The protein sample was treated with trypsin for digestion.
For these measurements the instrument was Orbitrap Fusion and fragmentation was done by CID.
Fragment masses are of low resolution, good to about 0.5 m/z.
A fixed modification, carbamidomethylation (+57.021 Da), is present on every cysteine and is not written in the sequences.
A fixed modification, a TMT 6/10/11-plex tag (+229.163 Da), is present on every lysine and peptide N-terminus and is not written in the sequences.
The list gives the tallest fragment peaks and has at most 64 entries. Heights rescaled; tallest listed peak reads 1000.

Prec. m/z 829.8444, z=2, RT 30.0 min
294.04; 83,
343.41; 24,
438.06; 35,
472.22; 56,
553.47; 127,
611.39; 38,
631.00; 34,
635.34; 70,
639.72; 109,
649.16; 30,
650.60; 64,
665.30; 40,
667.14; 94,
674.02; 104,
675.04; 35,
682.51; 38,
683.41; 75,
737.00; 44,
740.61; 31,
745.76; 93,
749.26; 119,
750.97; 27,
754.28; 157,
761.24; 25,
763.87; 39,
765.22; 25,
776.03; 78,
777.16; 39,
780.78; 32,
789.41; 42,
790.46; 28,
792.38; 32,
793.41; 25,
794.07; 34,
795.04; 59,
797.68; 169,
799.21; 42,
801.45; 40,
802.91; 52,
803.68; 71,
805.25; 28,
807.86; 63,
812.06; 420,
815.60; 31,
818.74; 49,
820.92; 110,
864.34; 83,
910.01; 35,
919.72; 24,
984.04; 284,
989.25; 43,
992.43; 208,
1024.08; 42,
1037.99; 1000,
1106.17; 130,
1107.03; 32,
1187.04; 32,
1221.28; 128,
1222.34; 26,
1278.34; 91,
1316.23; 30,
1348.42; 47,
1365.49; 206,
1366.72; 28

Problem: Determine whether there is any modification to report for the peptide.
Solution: No, none to report.

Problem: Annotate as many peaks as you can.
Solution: b6 = 992.43; b10 = 1365.49; b8 = 1221.28; b4 = 749.26; parent-H2O++ = 820.92; y6 = 667.14; b9 = 1278.34; y2 = 294.04; b5 = 864.34; b3 = 635.34; y7 = 795.04; b2 = 472.22; b10-NH3 = 1348.42; y4 = 438.06; y11 = 1316.23; y6-H2O = 649.16; b8 13C = 1222.34

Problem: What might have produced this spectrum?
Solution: IEYNDQNDGSCD, 99%